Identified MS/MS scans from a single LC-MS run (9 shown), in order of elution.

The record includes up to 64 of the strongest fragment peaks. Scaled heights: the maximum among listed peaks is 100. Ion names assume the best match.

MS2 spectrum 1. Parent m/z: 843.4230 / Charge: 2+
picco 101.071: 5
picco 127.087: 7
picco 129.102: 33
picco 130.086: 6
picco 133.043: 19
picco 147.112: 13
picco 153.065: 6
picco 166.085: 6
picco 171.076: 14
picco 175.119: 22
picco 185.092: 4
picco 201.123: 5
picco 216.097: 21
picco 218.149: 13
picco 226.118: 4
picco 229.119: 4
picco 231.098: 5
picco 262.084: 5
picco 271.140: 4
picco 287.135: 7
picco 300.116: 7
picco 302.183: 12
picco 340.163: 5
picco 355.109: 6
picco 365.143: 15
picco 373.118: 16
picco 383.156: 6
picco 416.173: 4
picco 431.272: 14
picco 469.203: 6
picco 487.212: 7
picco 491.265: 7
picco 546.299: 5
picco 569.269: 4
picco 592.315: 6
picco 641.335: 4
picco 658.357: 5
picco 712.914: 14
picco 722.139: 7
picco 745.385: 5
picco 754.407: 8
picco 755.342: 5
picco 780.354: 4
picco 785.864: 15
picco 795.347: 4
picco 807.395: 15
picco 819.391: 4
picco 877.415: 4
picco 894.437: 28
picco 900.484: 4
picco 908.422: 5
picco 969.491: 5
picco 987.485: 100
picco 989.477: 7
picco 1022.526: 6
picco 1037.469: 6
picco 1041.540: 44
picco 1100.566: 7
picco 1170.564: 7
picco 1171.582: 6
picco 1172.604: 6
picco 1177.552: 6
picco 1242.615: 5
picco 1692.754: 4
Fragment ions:
imm(Q): 101.071
y1: 175.119
a2: 201.123
int(PAG): 226.118
b2: 229.119
int(QAA): 271.140
int(SQA): 287.135
y3: 431.272
int(DDQK): 487.212
y4: 546.299
y7: 819.391
y9: 987.485
y10: 1100.566
Suggested sequence: VESQAAIPAGTDDQKR (confidence 0.90)

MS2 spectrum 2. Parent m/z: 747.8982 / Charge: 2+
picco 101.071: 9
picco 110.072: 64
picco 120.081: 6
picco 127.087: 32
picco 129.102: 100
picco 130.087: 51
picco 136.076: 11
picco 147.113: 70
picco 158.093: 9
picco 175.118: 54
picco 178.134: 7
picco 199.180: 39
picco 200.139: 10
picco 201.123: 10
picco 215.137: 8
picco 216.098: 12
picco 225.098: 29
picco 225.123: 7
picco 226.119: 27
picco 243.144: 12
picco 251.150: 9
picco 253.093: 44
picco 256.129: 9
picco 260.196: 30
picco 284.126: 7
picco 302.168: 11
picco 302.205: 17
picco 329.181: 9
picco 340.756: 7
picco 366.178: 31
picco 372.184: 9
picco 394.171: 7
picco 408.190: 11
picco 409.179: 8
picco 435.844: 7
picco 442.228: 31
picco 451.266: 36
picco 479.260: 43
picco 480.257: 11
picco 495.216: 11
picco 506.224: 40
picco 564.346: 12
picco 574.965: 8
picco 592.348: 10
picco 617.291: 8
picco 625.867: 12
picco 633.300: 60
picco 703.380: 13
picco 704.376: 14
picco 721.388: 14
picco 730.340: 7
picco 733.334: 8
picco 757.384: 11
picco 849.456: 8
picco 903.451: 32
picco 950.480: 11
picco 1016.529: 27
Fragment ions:
imm(Q): 101.071
imm(H): 110.072
y1-H2O: 129.102
y1-NH3: 130.087
y1: 147.113
a2: 199.180
y2: 260.196
int(TNL): 329.181
int(IDH): 366.178
a4: 451.266
b4: 479.260
int(DHLE): 495.216
a5: 564.346
b5: 592.348
b6-H2O: 703.380
b6: 721.388
y7-NH3: 757.384
b7: 849.456
y8: 903.451
y9: 1016.529
Suggested sequence: LIDHLEQGNTNLK (confidence 0.99)

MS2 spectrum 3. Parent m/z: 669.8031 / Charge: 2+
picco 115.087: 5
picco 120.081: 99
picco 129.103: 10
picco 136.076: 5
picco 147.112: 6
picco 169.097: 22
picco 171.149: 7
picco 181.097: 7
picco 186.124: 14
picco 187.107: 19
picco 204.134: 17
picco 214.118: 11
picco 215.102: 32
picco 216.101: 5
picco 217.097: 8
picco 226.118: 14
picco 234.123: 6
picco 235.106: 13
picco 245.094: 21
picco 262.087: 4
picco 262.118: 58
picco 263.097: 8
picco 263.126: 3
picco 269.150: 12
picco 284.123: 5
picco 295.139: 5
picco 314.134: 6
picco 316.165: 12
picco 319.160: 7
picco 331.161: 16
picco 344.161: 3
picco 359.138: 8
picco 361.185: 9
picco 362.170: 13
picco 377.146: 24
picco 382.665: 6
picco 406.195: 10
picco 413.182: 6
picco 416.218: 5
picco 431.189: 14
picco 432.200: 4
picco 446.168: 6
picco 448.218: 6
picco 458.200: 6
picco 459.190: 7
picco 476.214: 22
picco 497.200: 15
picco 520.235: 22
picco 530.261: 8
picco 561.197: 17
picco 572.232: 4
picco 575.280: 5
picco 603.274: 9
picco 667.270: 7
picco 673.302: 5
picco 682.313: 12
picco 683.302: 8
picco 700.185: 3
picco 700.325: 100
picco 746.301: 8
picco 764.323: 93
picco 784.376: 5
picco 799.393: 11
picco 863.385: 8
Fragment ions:
imm(F): 120.081
y1-H2O: 129.103
y1: 147.112
y2-H2O: 186.124
a2: 187.107
y2: 204.134
int(NV): 214.118
b2: 215.102
int(FN-CO): 234.123
int(PM[Oxidation]): 245.094
int(M[Oxidation]N): 262.087
int(FN): 262.118
y3: 319.160
b3-H2O: 344.161
int(PM[Oxidation]N): 359.138
int(FNV): 361.185
b3: 362.170
int(DFN): 377.146
y7^2+: 382.665
y4: 406.195
y8^2+: 432.200
int(PM[Oxidation]NS): 446.168
a4: 448.218
b4-H2O: 458.200
b4-NH3: 459.190
b4: 476.214
y5: 520.235
int(PM[Oxidation]NSD): 561.197
b5: 575.280
y6-CH4SO: 603.274
y6: 667.270
y7-CH4SO: 700.325
y7: 764.323
y8-CH4SO: 799.393
y8: 863.385
Suggested sequence: VDFNVPM[Oxidation]NSDGK (confidence 0.99)

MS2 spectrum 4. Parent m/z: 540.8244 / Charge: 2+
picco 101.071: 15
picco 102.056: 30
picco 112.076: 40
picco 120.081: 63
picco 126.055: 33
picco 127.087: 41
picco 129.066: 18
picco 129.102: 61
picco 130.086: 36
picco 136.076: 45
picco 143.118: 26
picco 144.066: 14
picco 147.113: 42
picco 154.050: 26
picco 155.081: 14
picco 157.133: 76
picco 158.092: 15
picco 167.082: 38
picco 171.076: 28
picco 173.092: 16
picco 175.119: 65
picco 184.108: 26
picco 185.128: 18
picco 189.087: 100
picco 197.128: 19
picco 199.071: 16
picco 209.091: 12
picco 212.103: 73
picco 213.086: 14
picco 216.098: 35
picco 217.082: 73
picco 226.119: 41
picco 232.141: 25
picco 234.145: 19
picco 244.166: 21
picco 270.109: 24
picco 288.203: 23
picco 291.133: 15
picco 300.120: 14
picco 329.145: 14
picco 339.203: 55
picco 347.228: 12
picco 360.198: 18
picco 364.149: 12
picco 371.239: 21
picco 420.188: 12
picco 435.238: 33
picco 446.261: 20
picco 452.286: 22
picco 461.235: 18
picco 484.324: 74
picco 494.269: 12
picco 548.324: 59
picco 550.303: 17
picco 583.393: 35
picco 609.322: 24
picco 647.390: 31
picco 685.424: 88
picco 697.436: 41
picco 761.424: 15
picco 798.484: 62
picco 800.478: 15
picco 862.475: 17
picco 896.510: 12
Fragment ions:
imm(Q): 101.071
y1-H2O: 129.102
y1-NH3: 130.086
y1: 147.113
a2: 157.133
b2: 185.128
y2: 234.145
y3: 347.228
y6: 685.424
Suggested sequence: AIPNPQIISK (confidence 0.90)

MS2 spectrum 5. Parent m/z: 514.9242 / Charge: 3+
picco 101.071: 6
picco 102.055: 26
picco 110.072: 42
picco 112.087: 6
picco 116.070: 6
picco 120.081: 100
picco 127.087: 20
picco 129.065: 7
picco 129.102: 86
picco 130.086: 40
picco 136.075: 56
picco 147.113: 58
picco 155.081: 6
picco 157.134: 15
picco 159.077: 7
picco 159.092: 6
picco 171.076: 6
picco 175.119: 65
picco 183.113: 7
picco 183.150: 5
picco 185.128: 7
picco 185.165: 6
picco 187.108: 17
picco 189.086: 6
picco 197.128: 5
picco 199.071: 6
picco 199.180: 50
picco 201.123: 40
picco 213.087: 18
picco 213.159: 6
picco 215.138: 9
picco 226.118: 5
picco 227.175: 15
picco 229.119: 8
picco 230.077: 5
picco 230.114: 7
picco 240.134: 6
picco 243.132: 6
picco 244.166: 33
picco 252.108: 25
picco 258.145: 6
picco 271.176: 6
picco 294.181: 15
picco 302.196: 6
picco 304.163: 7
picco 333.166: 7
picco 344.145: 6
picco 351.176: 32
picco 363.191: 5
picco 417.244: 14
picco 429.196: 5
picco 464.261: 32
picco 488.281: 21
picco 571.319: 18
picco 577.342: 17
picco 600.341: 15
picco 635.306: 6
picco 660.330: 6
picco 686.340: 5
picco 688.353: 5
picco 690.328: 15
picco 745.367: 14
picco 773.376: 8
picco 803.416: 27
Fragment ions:
imm(E): 102.055
imm(H): 110.072
imm(R-NH3): 112.087
y1: 175.119
b2: 252.108
y2: 304.163
b3-H2O: 333.166
b3: 351.176
y3: 417.244
b4: 464.261
y4: 488.281
y5-CH4SO: 571.319
b5: 577.342
y6-CH4SO: 686.340
y7-CH4SO: 773.376
Suggested sequence: HNVLLESDM[Oxidation]ALER (confidence 0.99)

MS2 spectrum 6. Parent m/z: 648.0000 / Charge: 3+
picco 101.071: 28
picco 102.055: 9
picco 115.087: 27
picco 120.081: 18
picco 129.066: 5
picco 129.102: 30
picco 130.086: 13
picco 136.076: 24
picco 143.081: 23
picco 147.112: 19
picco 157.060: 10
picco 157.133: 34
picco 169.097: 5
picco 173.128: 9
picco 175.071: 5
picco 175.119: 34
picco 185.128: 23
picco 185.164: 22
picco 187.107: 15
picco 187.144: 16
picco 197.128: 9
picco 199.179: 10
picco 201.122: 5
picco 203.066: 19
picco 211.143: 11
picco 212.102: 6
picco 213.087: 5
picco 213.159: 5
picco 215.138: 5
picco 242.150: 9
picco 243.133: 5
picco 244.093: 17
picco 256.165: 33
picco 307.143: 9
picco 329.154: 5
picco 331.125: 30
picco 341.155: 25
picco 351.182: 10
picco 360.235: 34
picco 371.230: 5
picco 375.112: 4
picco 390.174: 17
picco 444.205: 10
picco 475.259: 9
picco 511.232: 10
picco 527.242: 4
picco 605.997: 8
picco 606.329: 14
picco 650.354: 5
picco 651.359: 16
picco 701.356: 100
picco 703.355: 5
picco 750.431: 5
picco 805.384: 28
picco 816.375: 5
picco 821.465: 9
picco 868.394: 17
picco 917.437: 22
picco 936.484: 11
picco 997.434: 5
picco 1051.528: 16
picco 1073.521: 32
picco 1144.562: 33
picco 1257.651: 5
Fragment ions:
imm(Q): 101.071
imm(E): 102.055
a2: 115.087
b2: 143.081
y1: 175.119
int(IAG): 242.150
b3: 256.165
int(SDQ): 331.125
y6^2+: 351.182
y3: 360.235
int(ALVS): 371.230
int(SDQI): 444.205
y4: 475.259
int(PEDGK): 527.242
y6: 701.356
y8: 917.437
y10: 1073.521
y11: 1144.562
y12: 1257.651
Suggested sequence: AALVSDQIAGVTDPEDGKR (confidence 0.99)

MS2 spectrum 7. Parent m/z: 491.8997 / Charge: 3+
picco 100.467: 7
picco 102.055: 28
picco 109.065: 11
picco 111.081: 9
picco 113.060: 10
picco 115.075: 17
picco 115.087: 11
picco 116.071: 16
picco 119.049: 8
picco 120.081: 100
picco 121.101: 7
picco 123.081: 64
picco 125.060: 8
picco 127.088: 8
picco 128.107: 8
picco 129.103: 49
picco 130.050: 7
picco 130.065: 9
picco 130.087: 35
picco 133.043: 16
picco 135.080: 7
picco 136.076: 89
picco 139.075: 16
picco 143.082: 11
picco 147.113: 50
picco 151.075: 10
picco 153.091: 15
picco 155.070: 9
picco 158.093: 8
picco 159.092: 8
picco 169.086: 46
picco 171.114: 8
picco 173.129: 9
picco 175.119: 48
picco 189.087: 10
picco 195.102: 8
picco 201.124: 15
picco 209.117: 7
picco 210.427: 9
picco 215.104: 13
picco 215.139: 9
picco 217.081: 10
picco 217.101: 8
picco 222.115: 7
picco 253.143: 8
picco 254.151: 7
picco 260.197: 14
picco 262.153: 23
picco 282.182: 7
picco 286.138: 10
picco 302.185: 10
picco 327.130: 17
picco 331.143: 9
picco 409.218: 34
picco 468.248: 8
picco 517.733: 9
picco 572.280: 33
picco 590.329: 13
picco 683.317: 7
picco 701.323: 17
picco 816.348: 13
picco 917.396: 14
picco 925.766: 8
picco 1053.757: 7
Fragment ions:
imm(E): 102.055
imm(F): 120.081
imm(Y): 136.076
y1-NH3: 158.093
y1: 175.119
b2: 215.104
y2: 262.153
b3: 286.138
y3: 409.218
y4: 572.280
y5-H2O: 683.317
y5: 701.323
y6: 816.348
y7: 917.396
Suggested sequence: VDAASITDEYFSR (confidence 0.99)

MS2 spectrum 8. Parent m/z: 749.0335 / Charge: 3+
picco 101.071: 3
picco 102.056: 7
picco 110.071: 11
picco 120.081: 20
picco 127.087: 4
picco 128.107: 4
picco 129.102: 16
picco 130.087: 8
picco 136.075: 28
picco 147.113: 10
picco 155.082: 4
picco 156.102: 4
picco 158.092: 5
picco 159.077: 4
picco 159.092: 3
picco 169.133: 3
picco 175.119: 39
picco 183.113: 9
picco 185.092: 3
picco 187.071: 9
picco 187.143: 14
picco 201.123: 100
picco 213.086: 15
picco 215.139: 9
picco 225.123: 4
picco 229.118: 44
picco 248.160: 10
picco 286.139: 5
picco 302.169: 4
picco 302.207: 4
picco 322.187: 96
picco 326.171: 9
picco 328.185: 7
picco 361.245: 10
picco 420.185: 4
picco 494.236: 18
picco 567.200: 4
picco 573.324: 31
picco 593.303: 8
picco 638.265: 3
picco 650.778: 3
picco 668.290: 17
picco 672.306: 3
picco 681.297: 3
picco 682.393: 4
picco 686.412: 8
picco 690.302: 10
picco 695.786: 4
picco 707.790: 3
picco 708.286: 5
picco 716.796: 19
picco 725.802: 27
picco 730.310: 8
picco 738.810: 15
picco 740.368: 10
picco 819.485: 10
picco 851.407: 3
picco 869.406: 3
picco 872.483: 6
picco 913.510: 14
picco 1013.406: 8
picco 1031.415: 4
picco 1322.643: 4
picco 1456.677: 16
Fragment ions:
imm(E): 102.056
imm(H): 110.071
y1-H2O: 129.102
y1-NH3: 130.087
imm(Y): 136.075
y1: 147.113
a2: 201.123
b2: 229.118
y2: 248.160
int(LPD): 326.171
b3: 328.185
y3: 361.245
y5: 573.324
y6: 686.412
y8: 872.483
y12: 1322.643
Suggested sequence: DIVEVTEHTADYGELPDLTK (confidence 0.90)

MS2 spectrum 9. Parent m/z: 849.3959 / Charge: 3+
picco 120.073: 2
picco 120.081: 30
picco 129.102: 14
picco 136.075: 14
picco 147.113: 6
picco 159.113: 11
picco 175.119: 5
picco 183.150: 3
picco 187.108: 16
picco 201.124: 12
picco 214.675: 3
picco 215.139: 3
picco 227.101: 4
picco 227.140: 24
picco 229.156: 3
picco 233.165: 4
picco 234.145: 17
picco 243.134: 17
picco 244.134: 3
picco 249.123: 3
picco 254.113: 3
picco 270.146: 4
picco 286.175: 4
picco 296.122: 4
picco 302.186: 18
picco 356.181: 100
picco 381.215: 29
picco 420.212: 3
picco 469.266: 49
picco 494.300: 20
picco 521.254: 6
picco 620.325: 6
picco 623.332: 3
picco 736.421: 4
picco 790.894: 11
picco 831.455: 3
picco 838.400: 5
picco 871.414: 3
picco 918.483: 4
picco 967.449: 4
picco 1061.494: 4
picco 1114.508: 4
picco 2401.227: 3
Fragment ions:
imm(F): 120.081
y1-H2O: 129.102
y1: 147.113
a2: 159.113
b2: 187.108
y2: 234.145
b3: 286.175
y4: 420.212
y5: 521.254
y6: 620.325
y8: 838.400
y9: 967.449
y10: 1114.508
Suggested sequence: SVVSTPESIAC[Carbamidomethyl]SDVFEM[Oxidation]AVTDASK (confidence 0.90)

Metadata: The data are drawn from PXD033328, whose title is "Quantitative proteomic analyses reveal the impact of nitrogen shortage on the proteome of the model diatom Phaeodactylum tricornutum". organism=Phaeodactylum tricornutum. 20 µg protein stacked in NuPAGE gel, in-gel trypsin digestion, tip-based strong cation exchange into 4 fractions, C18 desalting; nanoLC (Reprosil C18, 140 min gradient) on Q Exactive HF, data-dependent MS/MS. Recorded for this sample: strain: Pt1 CCMP2561; material: cells; time: 7 days. Peptides were generated by digestion with trypsin. Recorded with HCD fragmentation (instrument: Q Exactive HF).